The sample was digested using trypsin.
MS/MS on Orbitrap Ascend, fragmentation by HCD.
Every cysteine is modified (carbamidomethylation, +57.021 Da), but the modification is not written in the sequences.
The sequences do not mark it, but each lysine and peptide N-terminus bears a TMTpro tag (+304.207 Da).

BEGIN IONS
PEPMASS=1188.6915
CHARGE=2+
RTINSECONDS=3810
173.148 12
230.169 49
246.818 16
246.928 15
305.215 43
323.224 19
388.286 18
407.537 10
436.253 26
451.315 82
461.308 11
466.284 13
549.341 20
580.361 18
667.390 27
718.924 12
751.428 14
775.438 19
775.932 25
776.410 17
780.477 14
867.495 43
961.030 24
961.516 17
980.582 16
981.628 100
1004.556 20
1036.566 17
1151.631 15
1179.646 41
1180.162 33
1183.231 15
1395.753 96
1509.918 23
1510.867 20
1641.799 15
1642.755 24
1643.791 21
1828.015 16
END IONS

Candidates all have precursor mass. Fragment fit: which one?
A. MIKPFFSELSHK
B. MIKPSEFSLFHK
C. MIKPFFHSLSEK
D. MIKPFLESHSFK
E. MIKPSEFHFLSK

Option C.

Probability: 99%
Assigned peaks: 451.32 y1 +K, 580.36 y2 +E, 667.39 y3 +S, 780.48 y4 +L, 867.50 y5 +S, 1004.56 y6 +H, 1151.63 y7 +F, 1395.75 y9 +PF, 436.25 b1 +M, 549.34 b2 +I, 981.63 b3 +K, 1509.92 b7, 1180.16 precursor-NH3 2+, 305.22 intact tag